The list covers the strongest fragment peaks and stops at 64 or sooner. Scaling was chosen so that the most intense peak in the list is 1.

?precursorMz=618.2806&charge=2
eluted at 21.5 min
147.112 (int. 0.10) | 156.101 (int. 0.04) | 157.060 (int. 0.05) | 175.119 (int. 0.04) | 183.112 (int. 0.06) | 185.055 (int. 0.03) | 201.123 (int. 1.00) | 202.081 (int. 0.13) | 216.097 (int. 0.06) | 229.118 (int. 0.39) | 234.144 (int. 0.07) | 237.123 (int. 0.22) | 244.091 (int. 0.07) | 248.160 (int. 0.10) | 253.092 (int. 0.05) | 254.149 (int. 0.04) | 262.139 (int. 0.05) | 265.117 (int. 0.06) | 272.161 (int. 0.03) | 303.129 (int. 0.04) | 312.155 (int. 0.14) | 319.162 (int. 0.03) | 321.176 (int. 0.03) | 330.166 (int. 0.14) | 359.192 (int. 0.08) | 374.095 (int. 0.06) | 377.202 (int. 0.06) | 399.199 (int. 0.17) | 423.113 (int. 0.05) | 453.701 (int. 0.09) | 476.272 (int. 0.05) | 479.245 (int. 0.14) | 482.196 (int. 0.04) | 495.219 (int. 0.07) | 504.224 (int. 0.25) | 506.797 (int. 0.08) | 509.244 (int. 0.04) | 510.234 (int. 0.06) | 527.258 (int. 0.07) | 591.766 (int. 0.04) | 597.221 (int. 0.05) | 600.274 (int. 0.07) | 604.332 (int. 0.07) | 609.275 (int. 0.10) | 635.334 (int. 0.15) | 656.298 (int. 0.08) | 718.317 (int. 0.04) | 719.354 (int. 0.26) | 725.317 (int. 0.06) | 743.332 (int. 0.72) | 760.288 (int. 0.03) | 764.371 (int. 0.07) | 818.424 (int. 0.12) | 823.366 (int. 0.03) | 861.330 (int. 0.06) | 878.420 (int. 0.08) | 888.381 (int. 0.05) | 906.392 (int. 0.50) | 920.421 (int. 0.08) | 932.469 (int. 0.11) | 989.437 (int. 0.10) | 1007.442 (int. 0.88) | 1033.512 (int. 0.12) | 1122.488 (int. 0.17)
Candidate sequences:
* DITYSEQHDK (0.99)
Mods: none | Molecular formula: C52H78N14O21 | Mass error: +0.0 ppm | Explained intensity: 65% | Backbone bonds with an ion: 8 of 9 | Neutral mass: 1234.547 Da | Order taken from the database: D1-I2
Assignments: 147.112 y1; 262.139 y2; 399.199 y3; 527.258 y4; 656.298 y5; 743.332 y6; 906.392 y7; 453.701 y7++; 1007.442 y8; 504.224 y8++; 229.118 b2; 330.166 b3; 509.244 y4-H2O; 510.234 y4-NH3; 725.317 y6-H2O; 888.381 y7-H2O; 989.437 y8-H2O; 495.219 y8-H2O++; 312.155 b3-H2O; 201.123 a2; 609.275 p-H2O++; 237.123 internal TY-CO; 253.092 internal HD; 265.117 internal TY; 482.196 internal SEQH

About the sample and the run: organism=Arabidopsis thaliana. The digest was prepared with trypsin.